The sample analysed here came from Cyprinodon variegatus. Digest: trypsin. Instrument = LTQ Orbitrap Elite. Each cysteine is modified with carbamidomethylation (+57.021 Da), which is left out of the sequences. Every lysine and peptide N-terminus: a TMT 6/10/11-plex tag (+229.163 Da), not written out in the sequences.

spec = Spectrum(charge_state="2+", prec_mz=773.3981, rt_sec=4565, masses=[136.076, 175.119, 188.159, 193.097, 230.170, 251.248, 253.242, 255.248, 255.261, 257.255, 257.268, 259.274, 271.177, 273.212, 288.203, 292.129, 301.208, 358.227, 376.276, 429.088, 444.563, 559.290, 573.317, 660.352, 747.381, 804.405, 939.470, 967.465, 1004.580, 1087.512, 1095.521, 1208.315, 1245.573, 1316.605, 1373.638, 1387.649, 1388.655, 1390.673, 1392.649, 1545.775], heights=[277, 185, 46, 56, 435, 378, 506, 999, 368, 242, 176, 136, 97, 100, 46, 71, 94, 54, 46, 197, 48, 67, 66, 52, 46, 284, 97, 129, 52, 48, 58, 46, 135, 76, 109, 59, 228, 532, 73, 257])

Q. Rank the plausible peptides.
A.
1. AGTGGSSGYQYLR: 0.99

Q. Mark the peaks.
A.
| m/z | ion |
|---|---|
| 136.076 | imm Y |
| 175.119 | y1 |
| 230.170 | whole tag |
| 271.177 | y2-NH3 |
| 273.212 | a1 |
| 288.203 | y2 |
| 301.208 | b1 |
| 358.227 | b2 |
| 573.317 | b5 |
| 660.352 | b6 |
| 747.381 | b7 |
| 804.405 | b8 |
| 939.470 | a9 |
| 967.465 | b9 |
| 1087.512 | y10 |
| 1095.521 | b10 |
| 1245.573 | y12 |
| 1545.775 | p |